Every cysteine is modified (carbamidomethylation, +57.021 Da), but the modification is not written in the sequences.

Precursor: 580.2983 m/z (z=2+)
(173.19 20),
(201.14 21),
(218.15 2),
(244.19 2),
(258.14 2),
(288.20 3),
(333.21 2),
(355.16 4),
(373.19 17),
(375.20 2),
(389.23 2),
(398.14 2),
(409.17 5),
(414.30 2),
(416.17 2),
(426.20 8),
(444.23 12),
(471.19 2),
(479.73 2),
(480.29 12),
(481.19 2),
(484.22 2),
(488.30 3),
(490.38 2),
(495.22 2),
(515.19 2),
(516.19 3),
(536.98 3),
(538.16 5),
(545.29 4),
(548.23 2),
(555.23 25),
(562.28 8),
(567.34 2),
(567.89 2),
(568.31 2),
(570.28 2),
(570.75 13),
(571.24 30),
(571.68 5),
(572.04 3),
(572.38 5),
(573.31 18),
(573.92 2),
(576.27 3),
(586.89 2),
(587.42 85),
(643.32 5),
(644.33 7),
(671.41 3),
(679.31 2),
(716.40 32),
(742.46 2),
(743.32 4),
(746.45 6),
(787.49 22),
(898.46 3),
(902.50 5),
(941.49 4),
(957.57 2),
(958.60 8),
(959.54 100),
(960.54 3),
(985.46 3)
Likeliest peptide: SIGDAEPTTLR
Confidence: confident
PTMs: none
Formula: C48H82N14O19
Theoretical neutral mass: 1158.5881 Da
Error: -5.2 ppm
Matched intensity: 76%
Backbone bonds with an ion: 10 of 10
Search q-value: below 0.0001
Protein match: RmlD-like substrate binding domain-containing protein (AB1Y20_014353, A0AB34IG50)
Location: 199-209
Species: Prymnesium parvum
Observed mass: 1158.582 Da
Residues whose order the peaks leave open: none
Interpreted peaks: 288.20 y2, 389.23 y3, 490.38 y4, 587.42 y5, 716.40 y6, 787.49 y7, 902.50 y8, 959.54 y9, 480.29 y9++, 536.98 y10++, 201.14 b2, 258.14 b3, 373.19 b4, 444.23 b5, 573.31 b6, 985.46 b10, 941.49 y9-H2O, 355.16 b4-H2O, 426.20 b5-H2O, 555.23 b6-H2O, 173.19 a2, 545.29 a6, 571.24 precursor-H2O++, 960.54 y9 iso1

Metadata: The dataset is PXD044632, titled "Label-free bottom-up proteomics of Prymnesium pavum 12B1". organism=Prymnesium parvum. Sample details: strain: 12B1; material: lyophilized cell pellet; extract: tryptic peptides (urea/SDS lysate). Enzymatic digestion was performed using trypsin. Instrument: Orbitrap Fusion (fragmentation by CID). Expect fragment mass errors of up to 0.5 m/z.